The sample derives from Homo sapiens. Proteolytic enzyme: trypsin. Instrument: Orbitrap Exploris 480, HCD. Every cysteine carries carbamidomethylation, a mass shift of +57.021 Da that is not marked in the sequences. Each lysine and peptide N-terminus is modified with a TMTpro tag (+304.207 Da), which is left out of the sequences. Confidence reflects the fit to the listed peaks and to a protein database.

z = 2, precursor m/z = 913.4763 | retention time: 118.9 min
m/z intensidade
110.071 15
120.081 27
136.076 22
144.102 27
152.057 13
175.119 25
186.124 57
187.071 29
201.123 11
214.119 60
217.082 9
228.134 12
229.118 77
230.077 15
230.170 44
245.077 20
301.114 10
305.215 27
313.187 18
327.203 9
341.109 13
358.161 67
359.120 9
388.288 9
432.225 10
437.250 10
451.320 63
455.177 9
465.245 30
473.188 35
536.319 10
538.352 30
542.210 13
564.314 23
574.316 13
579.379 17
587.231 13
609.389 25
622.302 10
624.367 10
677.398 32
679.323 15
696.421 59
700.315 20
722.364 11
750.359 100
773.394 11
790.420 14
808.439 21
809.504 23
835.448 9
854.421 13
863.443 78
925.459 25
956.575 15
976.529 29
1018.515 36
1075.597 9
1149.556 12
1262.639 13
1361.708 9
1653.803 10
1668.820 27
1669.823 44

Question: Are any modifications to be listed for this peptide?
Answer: No, none to report.

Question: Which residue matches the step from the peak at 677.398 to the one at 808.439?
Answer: Difference 131.041, in line with methionine (M) (residue mass 131.040).

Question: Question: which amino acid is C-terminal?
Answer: Arginine, i.e. R.

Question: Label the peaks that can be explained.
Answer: 175.12 [y1] | 790.42 [y7] | 1018.52 [y9] | 1149.56 [y10] | 1262.64 [y11] | 1361.71 [y12] | 465.25 [b1] | 564.31 [b2] | 677.40 [b3] | 808.44 [b4] | 773.39 [y7-NH3] | 437.25 [a1] | 536.32 [a2] | 120.08 [Imm-F] | 305.22 [tag ion]

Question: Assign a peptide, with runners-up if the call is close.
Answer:
#1 CVLMPMPSLGFNR, probability 99%

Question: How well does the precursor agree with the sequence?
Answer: The expected m/z is 913.4759, making the error +0.4 ppm.